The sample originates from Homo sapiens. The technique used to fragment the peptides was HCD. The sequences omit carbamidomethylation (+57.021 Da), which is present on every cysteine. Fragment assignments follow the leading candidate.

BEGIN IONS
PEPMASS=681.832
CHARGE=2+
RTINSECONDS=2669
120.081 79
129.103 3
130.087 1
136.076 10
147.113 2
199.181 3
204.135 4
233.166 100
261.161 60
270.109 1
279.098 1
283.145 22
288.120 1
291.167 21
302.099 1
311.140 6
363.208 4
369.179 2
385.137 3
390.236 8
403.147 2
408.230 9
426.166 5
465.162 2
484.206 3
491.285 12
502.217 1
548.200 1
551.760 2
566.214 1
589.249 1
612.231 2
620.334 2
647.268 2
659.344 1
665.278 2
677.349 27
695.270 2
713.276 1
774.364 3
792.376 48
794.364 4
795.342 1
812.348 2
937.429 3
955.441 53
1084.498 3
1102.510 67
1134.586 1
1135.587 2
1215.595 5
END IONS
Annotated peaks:
mz,ion
233.17,a2
120.08,immonium F
1102.51,y10
261.16,b2
955.44,y9
792.38,y8
677.35,y7
283.15,internal-FY-28
291.17,y3
491.29,y5
136.08,immonium Y
408.23,b3
390.24,y4
311.14,internal-FY
426.17,internal-FYD
1215.60,y11
204.14,y2
129.10,y1-18
1084.50,y10-18
774.36,y8-18
937.43,y9-18
147.11,y1
551.76,y10^2
403.15,internal-DGET
465.16,internal-YDGE
302.10,internal-DGE
270.11,internal-GET-18
279.10,internal-YD
659.34,y7-18
288.12,internal-GET
130.09,y1-17
Possible peptides: {"FLFYDGETVSGK": "almost certain"}
Modifications: none
Chemical formula: C64H91N13O20
Protein's organism: Homo sapiens
Neutral mass: 1361.649 Da